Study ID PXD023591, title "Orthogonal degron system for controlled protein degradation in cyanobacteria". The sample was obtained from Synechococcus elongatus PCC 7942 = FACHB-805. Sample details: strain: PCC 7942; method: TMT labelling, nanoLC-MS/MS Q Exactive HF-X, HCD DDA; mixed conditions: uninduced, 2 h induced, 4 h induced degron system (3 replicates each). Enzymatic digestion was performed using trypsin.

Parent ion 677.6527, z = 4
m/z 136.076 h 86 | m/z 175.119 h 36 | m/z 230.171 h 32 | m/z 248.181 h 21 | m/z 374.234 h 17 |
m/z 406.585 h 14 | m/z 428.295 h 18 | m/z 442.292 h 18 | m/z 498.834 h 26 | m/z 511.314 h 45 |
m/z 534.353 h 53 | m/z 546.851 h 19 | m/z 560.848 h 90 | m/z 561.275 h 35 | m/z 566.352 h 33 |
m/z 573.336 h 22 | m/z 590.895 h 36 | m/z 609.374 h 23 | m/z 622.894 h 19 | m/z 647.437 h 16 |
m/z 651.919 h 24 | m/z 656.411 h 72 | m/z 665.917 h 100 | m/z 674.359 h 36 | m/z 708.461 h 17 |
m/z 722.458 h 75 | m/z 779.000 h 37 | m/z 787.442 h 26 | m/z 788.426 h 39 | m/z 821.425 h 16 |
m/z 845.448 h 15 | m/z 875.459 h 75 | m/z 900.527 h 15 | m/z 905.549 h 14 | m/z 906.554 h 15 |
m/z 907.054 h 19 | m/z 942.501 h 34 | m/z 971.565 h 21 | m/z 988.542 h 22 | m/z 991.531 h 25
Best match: (tmt)-AK(tmt)HPEVPLILYISGSAGVLER (0.99)
Mods: a TMT 6/10/11-plex tag on the N-terminus and a TMT 6/10/11-plex tag on K2
Chemical formula: C119[13C]8H209N29[15N]2O33
Precursor error: -0.8 ppm
Cleavages seen: 11 of 20
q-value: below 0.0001
Measured neutral mass: 2706.582 Da
What each peak is:
- 665.917: b8++
- 560.848: b6++
- 136.076: immonium Y
- 875.459: y9
- 722.458: b9++
- 511.314: b5++
- 788.426: y8
- 779.000: b10++
- 175.119: y1
- 230.171: cleaved tag
- 609.374: b7++
- 988.542: y10
- 573.336: y5
- 374.234: b6+++
- 406.585: b7+++